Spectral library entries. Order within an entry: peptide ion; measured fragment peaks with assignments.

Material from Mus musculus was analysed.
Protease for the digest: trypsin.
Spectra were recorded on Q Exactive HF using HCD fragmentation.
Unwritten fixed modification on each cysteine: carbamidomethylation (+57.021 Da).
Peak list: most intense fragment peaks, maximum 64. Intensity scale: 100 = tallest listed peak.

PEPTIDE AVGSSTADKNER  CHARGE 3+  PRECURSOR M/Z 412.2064
110.072: 63
112.087: 13 immonium R-NH3
115.087: 7
117.066: 10
120.081: 8
121.717: 7
127.087: 9
129.066: 7
129.102: 88
130.087: 8
136.076: 7
141.102: 12
143.082: 10
143.118: 84 a2
145.061: 8
147.113: 13
157.061: 11
157.109: 10 y1-H2O
158.093: 15 y1-NH3
161.092: 6
169.097: 10
171.077: 12
171.113: 21 b2
175.119: 100 y1
175.124: 11
181.097: 6
189.087: 14
195.113: 11
196.072: 6
199.108: 10
209.103: 9
210.789: 8
217.083: 10
226.119: 7
240.134: 9
249.098: 9
252.146: 8
272.172: 12
297.119: 8
297.156: 9 b4-H2O
303.308: 8
311.136: 9
312.178: 18
383.216: 29
384.273: 6
418.204: 10 y3
496.300: 25
499.161: 6
529.274: 8 y4-NH3
532.753: 8 y10++
546.301: 22 y4
607.333: 7
625.342: 15
661.328: 29 y5
668.300: 7
685.185: 6
712.375: 56
732.364: 23 y6
829.216: 6
833.411: 13 y7
866.896: 6
920.445: 14 y8
1038.305: 6
1135.065: 7
Est. probability: 99%

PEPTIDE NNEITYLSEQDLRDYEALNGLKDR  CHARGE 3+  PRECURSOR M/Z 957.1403
129.103: 5
136.076: 8 immonium Y
167.045: 7
175.119: 58 y1
184.072: 17
195.040: 15
201.098: 5 a2
212.067: 35 b2-NH3
215.139: 5 int. IT
226.083: 4 int. NE-H2O
229.093: 80 b2
237.124: 6 int. TY-CO
244.093: 10 int. NE
265.119: 5 int. TY
290.146: 5 y2
323.099: 7
324.083: 15
340.126: 6 b3-H2O
341.109: 27 b3-NH3
357.177: 4 int. NEI
358.136: 83 b3
408.188: 6
409.172: 5
426.199: 10
454.194: 6 b4-NH3
471.221: 6 b4
537.231: 6
550.300: 4
555.242: 5 b5-NH3
588.348: 8 y5
679.342: 18
702.391: 7 y6
773.409: 5 y13-NH3++
781.919: 46 y13++
792.961: 7
815.475: 6 y7
886.513: 16 y8
903.463: 7 y15++
903.964: 10 y15++ isotope
967.985: 6 y16++
968.484: 8 y16++ isotope
1002.990: 5 y17-NH3++
1011.500: 30 y17++
1012.001: 41 y17++ isotope
1059.535: 5 y18-NH3++
1068.042: 22 y18++
1068.543: 38 y18++ isotope
1141.066: 7 y19-NH3++
1149.573: 24 y19++
1150.075: 44 y19++ isotope
1178.619: 17 y10
1179.087: 5
1191.091: 5 y20-H2O++
1191.590: 13 y20-NH3++
1200.098: 50 y20++
1200.599: 100 y20++ isotope
1221.574: 4
1248.133: 6 y21-NH3++
1256.640: 18 y21++
1257.141: 40 y21++ isotope
1293.646: 7 y11
1312.655: 5 y22-NH3++
1321.162: 5 y22++
1321.663: 14 y22++ isotope
Est. probability: 99%

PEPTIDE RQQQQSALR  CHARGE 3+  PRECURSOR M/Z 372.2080
110.072: 28
112.087: 12 immonium R-NH3
115.087: 12
116.071: 8
120.081: 16
129.066: 21
129.103: 100
130.087: 24
136.076: 14
141.103: 7
147.113: 27
155.082: 10
157.109: 17 y1-H2O
158.093: 18 y1-NH3
175.119: 74 y1
181.098: 7
186.124: 6
195.077: 6
195.113: 7
199.108: 8
207.118: 6 b3++
209.092: 11
211.155: 6
222.124: 8
226.119: 35
226.155: 19
227.103: 9
231.113: 9
239.114: 7
239.150: 6
240.098: 17
240.134: 13
240.145: 8
244.130: 13
244.166: 35
258.145: 9
268.140: 18 b2-NH3
271.177: 8 y2-NH3
275.172: 8
285.010: 27
285.167: 30 b2
286.009: 51
287.006: 7
288.203: 22 y2
301.187: 7
302.194: 15
351.165: 6
354.178: 8
356.070: 27
359.240: 19 y3
363.725: 11
385.231: 11 a3
396.200: 8 b3-NH3
413.226: 29 b3
430.253: 23
446.273: 49 y4
488.302: 6
513.290: 8 a4
541.285: 14 b4
557.305: 14 y5-NH3
569.364: 6
574.331: 11 y5
587.373: 8
630.378: 9
Est. probability: 99%

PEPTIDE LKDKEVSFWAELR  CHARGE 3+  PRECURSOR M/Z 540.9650
110.072: 7
116.071: 4
120.081: 64 immonium F
129.103: 83
130.066: 16
132.081: 17
136.076: 6
156.113: 5
158.093: 14 y1-NH3
159.092: 78 immonium W
170.060: 13
175.087: 8
175.119: 41 y1
183.149: 6
187.087: 5
196.145: 8
197.129: 11
201.087: 8 int. AE
201.124: 4
207.113: 16
211.144: 5
214.155: 5
226.119: 12
227.103: 5
230.129: 5
231.113: 6
240.134: 4
242.186: 5 b2
244.129: 11 int. KD
249.124: 9
271.177: 18 y2-NH3
288.203: 80 y2
306.160: 6 int. FW-CO
329.171: 5 y5-NH3++
334.155: 4 int. FW
339.167: 9
355.162: 7 int. DKE-H2O
357.214: 6 b3
373.172: 11 int. DKE
382.209: 6
387.167: 4 int. WAE
417.246: 29 y3
444.245: 5 int. KEVS
471.257: 5 y4-NH3
480.257: 13
483.257: 5
488.284: 100 y4
578.273: 13
579.326: 11
596.342: 9 b5-H2O
614.351: 4 b5
657.337: 5 y5-NH3
674.364: 76 y5
691.357: 9
713.419: 6 b6
726.395: 7
763.374: 9
800.451: 6 b7
821.432: 22 y6
840.438: 12
908.464: 22 y7
947.522: 7 b8
1007.531: 10 y8
1136.572: 5 y9
Est. probability: 95%

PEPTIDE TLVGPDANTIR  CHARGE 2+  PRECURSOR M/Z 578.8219
110.072: 21
112.087: 4 immonium R-NH3
115.087: 3
120.081: 13
127.087: 8 int. GP-CO
129.066: 3
129.103: 14
130.086: 5
136.076: 17
141.102: 4
142.123: 4
143.118: 6
147.113: 6
153.102: 3
155.082: 17 int. GP
158.093: 9 y1-NH3
159.092: 4
169.134: 3
171.113: 6
175.119: 25 y1
181.097: 4
187.138: 3
187.145: 100 a2
195.077: 3
195.113: 12
197.104: 3
209.092: 4
212.103: 6
213.087: 4 int. PD
215.139: 38 b2
219.113: 5
226.119: 3
235.119: 3
237.135: 4
240.170: 3
244.166: 3
254.151: 3 int. VGP
254.161: 32
267.117: 3
268.166: 7
270.109: 3 int. GPD
284.123: 3 int. PDA
356.184: 3
373.211: 7
389.252: 3 y3
393.709: 6 y7++
401.194: 3
474.258: 14
503.294: 6 y4
545.269: 3
574.332: 38 y5
638.303: 4
654.345: 4 b7
689.359: 15 y6
713.358: 6
722.856: 3
767.371: 12
771.880: 4
786.412: 18 y7
826.409: 5 y8-NH3
843.434: 52 y8
942.502: 35 y9
963.463: 5
1095.507: 3
Est. probability: 99%

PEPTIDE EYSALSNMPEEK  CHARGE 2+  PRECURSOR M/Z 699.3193
110.072: 9
120.081: 4
129.103: 14 y1-H2O
130.087: 7 y1-NH3
131.082: 8 int. SA-CO
136.076: 38 immonium Y
143.118: 5
147.113: 10 y1
157.134: 5
159.077: 6 int. SA
175.119: 4
199.108: 7 int. PE-CO
201.124: 4 int. LS
202.082: 6 int. SN
202.087: 6
216.098: 3
220.097: 6
225.098: 3
227.103: 16 int. PE
233.093: 5
240.135: 7
244.166: 3
246.156: 4
247.108: 39
258.145: 20 y2-H2O
265.119: 65 a2
272.161: 5 int. SAL
275.103: 20 b2-H2O
276.156: 23 y2
293.113: 12 b2
303.306: 3
304.129: 5
315.166: 5 int. LSN
328.150: 3
333.123: 5 int. SNM
334.140: 7
344.124: 33
356.145: 26 int. PEE
358.143: 5 int. MPE
362.135: 34 b3-H2O
374.156: 4
380.146: 6 b3
387.167: 14
387.188: 10 y3-H2O
401.131: 3
405.176: 4
405.197: 3 y3
415.162: 23
433.172: 12 b4-H2O
466.229: 6
484.242: 9 y4-H2O
502.251: 100 y4
615.280: 3 y5-H2O
633.293: 16 y5
705.326: 3
747.333: 10 y6
803.390: 3
816.356: 4 y7-H2O
834.368: 39 y7
874.424: 4
875.430: 6
947.452: 18 y8
1018.489: 7 y9
1105.521: 11 y10
Est. probability: 99%